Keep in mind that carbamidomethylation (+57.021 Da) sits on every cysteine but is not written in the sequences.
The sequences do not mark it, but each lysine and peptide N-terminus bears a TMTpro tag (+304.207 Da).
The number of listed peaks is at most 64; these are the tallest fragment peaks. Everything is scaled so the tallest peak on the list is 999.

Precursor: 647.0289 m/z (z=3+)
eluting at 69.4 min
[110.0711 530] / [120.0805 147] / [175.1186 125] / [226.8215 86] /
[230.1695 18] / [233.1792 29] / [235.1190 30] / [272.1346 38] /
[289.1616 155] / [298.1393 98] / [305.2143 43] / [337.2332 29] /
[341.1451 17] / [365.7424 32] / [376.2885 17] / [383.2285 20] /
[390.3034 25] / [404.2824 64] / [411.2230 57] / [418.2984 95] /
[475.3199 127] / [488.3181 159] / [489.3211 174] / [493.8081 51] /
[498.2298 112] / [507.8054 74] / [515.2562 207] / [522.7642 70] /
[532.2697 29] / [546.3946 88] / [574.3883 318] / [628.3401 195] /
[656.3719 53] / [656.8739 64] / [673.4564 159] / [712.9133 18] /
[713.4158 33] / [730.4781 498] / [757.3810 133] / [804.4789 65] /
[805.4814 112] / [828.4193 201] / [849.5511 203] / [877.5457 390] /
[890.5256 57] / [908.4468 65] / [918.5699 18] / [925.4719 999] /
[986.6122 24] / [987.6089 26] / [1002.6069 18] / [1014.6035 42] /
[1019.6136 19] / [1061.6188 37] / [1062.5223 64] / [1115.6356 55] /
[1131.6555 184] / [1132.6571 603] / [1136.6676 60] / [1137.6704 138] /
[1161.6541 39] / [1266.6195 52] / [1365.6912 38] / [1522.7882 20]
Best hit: LGVVGFHPAELPENR
Probability correct: 0.99
Mods: only the fixed ones; Formula: C82[13C]7H140N22[15N]2O24; Mass error: +0.0 ppm; Intensity explained: 72%; Cleavages seen: 13 of 14; From protein: Putative formyltransferase (Bd1681, Q6MMF2); Precursor neutral mass: 1938.065 Da; Order not shown by the fragments: P12-E13
Assigned peaks:
110.07 imm(H)
120.08 imm(F)
175.12 y1
235.12 int HP
272.13 y2-NH3
289.16 y2
298.14 int PAE
305.21 cleaved tag
341.15 int PEN
390.30 a1
411.22 int PAEL
418.30 b1
475.32 b2
498.23 y4-NH3
507.81 b7^2
515.26 y4
522.76 y9-H2O^2
546.39 a3
574.39 b3
628.34 y5
656.37 b10^2
656.87 b10^2 M+1
673.46 b4
712.91 b11^2
730.48 b5
757.38 y6
828.42 y7
849.55 a6
877.55 b6
908.45 y8-NH3
925.47 y8
986.61 a7
987.61 a7 M+1
1014.60 b7
1062.52 y9
1266.62 y11
1365.69 y12

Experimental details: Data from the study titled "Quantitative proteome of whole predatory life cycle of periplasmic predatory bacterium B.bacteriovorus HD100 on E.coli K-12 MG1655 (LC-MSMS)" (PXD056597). The sample was taken from Bdellovibrio bacteriovorus HD100. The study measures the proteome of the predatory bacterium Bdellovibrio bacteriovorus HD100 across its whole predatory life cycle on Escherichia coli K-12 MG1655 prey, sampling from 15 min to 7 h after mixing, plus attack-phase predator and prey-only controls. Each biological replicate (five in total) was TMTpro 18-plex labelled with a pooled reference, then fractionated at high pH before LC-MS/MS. Sample details: strain: HD100 and K-12 MG1655; material: cell pellet; genotype: wild type; medium: Ca/HEPES buffer. Protease: trypsin. Recorded on Orbitrap Fusion Lumos.